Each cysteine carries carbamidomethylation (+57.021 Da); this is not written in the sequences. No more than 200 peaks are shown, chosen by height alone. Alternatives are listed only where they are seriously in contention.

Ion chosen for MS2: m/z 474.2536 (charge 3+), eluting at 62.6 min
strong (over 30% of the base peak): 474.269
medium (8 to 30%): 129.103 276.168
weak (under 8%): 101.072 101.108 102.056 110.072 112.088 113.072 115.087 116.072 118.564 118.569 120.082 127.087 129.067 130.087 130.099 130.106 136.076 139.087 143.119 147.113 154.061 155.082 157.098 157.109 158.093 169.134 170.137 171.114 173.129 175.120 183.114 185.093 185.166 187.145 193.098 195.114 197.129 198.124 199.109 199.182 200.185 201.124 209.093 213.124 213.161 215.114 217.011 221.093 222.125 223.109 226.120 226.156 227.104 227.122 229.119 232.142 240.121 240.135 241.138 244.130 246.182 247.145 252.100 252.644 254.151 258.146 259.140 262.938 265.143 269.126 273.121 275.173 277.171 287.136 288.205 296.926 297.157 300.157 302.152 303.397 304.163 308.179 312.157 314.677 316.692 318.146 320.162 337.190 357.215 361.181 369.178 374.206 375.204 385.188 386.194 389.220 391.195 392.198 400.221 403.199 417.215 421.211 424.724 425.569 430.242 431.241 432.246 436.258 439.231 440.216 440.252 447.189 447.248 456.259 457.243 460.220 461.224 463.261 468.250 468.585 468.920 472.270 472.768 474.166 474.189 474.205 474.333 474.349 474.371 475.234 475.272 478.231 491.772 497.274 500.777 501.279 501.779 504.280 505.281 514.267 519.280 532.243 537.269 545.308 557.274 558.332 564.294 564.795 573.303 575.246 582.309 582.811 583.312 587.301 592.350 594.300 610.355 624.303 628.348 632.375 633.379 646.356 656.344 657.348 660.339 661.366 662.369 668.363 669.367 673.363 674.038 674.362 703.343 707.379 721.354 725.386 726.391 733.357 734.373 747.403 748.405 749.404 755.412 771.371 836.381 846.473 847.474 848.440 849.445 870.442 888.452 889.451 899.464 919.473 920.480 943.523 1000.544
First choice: EKYGPVDKLDTR, probability 0.99
Mods: none | Precursor error: +2.2 ppm | Explained intensity: 30% | Backbone bonds with an ion: 11 of 11 | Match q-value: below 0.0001 | Precursor neutral mass: 1419.739 Da
Fragment annotation:
ion	m/z
Imm-K	101.11
a1	102.06
Imm-R-NH3	112.09
internal GP-CO	127.09
Imm-Y	136.08
internal GP	155.08
y1-H2O	157.11
y1-NH3	158.09
internal PV-CO	169.13
internal PV-CO 13C	170.14
y1	175.12
internal YG-CO	193.10
internal PV	197.13
internal LD-CO	201.12
internal YG	221.09
internal LD	229.12
b2-H2O	240.14
b2-H2O 13C	241.14
y4-NH3 2+	244.13
y4 2+	252.64
internal GPV	254.15
b2	258.15
y2-NH3	259.14
y2	276.17
y2 13C	277.17
y5-NH3 2+	308.18
internal PVD	312.16
y5 2+	316.69
internal YGP	318.15
internal DKL	357.22
internal GPVD	369.18
y6 2+	374.21
y3	391.20
y3 13C	392.20
b3-H2O	403.20
internal YGPV	417.22
b3	421.21
y11 3+	431.24
internal PVDK	440.25
b4-H2O	460.22
b4-H2O 13C	461.22
y8-H2O 2+	463.26
prec-H2O 3+	468.25
prec-H2O 3+ 13C	468.59
prec-H2O 3+ 13C2	468.92
y8 2+	472.27
y8 2+ 13C	472.77
b4	478.23
y9-H2O 2+	491.77
y9 2+	500.78
y9 2+ 13C	501.28
y9 2+ 13C2	501.78
y4	504.28
y4 13C	505.28
b5-H2O	557.27
b10-H2O 2+	564.29
b10 2+	573.30
y10 2+	582.31
y10 2+ 13C	582.81
y10 2+ 13C2	583.31
y5	632.38
y5 13C	633.38
y11 2+	646.36
b6-H2O	656.34
b6-H2O 13C	657.35
internal PVDKLD	668.36
internal PVDKLD 13C	669.37
y6	747.40
y6 13C	748.41
y6 13C2	749.40
b7-H2O	771.37
y7	846.47
y7 13C	847.47
b8-H2O	899.46
y8	943.52
y9	1000.54

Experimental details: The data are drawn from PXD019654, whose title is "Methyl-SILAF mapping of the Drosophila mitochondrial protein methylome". The origin of the sample is Drosophila melanogaster. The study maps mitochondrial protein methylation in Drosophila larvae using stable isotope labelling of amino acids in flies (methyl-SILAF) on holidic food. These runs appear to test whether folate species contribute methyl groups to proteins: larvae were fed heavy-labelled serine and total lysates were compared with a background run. Protease used: trypsin. Fragmentation mode: HCD.